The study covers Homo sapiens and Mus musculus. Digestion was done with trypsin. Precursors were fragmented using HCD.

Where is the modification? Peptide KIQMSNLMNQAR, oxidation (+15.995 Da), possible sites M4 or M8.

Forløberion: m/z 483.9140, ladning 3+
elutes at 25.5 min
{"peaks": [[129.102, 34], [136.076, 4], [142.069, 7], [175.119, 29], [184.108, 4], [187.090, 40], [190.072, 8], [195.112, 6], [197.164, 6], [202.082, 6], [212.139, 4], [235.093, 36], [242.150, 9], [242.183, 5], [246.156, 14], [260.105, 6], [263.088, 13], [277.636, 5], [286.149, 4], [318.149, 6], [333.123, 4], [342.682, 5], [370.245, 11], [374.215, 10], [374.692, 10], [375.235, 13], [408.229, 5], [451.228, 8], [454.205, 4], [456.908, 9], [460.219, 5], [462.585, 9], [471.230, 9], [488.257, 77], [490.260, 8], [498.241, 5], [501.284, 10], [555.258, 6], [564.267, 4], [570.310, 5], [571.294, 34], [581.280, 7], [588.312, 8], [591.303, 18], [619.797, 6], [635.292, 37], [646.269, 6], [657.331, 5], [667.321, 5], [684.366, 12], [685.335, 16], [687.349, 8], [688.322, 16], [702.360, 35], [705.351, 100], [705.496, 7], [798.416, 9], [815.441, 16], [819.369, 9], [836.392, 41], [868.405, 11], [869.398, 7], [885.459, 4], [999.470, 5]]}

M8, not M4, is consistent with y5+ at 635.292, b6+ at 702.360 and b7+ at 815.441. Modified at M8: KIQMSNLM[Oxidation]NQAR.

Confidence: confident, 99%
Assignments: 488.257 is y4+ | 635.292 is y5+ | 702.360 is b6+ | 571.294 is b5-NH3+ | 175.119 is y1+ | 815.441 is b7+ | 685.335 is b6-NH3+ | 246.156 is y2+ | 370.245 is b3+ | 501.284 is b4+ | 374.215 is y3+ | 374.692 is y6++ | 462.585 is parent-CH4SO+++ | 471.230 is y4-NH3+ | 798.416 is b7-NH3+ | 242.150 is internal-IQ | 588.312 is b5+ | 318.149 is y5++ | 202.082 is internal-SN | 260.105 is internal-QM | 342.682 is b6-H2O++ | 570.310 is b5-H2O+ | 242.183 is b2+ | 460.219 is internal-IQMS | 408.229 is b7++ | 333.123 is internal-MSN | 286.149 is b5-NH3++
Likely also present: MMNTDLSR/2 at m/z 484.22, with 263.088 is b2+ | 375.235 is y3+ | 490.260 is y4+ | 705.351 is y6+ | 836.392 is y7+